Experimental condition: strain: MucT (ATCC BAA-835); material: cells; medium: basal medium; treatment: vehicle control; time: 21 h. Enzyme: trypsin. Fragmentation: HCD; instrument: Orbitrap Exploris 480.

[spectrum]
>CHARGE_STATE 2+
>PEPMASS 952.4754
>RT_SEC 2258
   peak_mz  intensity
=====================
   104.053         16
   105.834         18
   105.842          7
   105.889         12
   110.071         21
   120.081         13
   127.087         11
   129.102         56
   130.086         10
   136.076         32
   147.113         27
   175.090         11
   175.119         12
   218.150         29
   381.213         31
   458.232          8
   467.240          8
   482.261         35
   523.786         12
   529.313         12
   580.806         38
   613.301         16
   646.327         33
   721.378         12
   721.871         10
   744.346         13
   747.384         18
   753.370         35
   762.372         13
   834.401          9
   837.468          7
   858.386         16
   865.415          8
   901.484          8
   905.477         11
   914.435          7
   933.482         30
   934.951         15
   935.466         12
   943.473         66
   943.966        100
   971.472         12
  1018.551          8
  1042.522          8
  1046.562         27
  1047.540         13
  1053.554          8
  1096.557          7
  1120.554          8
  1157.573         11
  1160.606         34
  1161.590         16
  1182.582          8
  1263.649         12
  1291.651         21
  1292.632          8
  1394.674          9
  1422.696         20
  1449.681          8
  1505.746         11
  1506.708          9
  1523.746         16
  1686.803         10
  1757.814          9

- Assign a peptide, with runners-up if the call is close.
  QRAVYESVLNMMTYAK
Conf.: 99%

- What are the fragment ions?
  104.053: imm M, 129.102: y1-18, 130.086: y1-17, 136.076: imm Y, 147.113: y1, 218.150: y2, 381.213: y3, 458.232: b8-18^2, 467.240: b8^2, 482.261: y4, 523.786: b9^2, 580.806: b10^2, 613.301: y5, 646.327: b11^2, 744.346: y6, 747.384: b6, 753.370: b13-18^2, 762.372: b13^2, 834.401: b7, 858.386: y7, 933.482: b8, 943.473: precursor-18^2, 943.966: precursor-17^2, 971.472: y8, 1046.562: b9, 1157.573: y10, 1160.606: b10, 1263.649: a11, 1291.651: b11, 1422.696: b12, 1449.681: y12, 1505.746: b13-18, 1506.708: b13-17, 1523.746: b13, 1686.803: b14, 1757.814: b15

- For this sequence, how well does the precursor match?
  Calc. m/z 952.4739, error +1.6 ppm.

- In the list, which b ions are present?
  b6, b7, b8, b9, b10, b11, b12, b13, b14 and b15.